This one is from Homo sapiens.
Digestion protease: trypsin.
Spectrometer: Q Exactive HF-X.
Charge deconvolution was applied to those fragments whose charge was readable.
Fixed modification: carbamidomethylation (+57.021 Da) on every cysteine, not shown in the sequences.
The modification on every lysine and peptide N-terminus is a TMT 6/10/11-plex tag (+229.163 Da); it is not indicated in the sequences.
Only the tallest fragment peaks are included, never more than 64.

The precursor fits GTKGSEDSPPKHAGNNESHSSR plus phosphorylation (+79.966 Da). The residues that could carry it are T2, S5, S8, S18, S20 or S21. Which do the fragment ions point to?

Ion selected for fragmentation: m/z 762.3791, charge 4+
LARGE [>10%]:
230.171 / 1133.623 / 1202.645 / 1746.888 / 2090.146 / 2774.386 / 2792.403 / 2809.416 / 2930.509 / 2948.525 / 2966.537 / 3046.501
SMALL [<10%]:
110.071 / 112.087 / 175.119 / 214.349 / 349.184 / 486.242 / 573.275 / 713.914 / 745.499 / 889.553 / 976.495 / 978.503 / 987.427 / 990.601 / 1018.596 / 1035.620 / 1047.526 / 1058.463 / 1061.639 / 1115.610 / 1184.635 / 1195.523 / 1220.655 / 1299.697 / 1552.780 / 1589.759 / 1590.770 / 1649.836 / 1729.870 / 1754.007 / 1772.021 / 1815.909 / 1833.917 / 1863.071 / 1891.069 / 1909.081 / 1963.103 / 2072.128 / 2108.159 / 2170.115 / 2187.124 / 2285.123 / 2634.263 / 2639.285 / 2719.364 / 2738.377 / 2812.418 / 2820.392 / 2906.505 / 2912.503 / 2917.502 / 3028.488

The ions b5 at 889.553, b6 at 1018.596 and b7 at 1133.623 fit S8 and not S5. What is seen for b5 at 889.553, b6 at 1018.596 and b7 at 1133.623 fits S8 and does not fit T2. Ion evidence (y9 at 987.427, y13 at 1649.836 and y14 at 1746.888) fits S8, not S18. The answer is S8, corresponding to GTKGSEDS[+79.9663]PPKHAGNNESHSSR.

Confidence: very high, 99%
Identified fragments: {"1202.645": "b8-H3PO4", "1746.888": "y14", "1133.623": "b7", "3046.501": "precursor", "230.171": "whole tag", "1649.836": "y13", "175.119": "y1", "987.427": "y9", "1058.463": "y10", "1195.523": "y11", "1815.909": "y15-H3PO4", "573.275": "y5", "1018.596": "b6", "1729.870": "y14-NH3", "1891.069": "b12-H3PO4", "110.071": "immonium H", "1754.007": "b11-H3PO4", "1552.780": "y12", "990.601": "a6", "1299.697": "b9-H3PO4", "1115.610": "b7-H2O", "889.553": "b5", "486.242": "y4", "349.184": "y3", "112.087": "immonium R-NH3", "745.499": "b3"}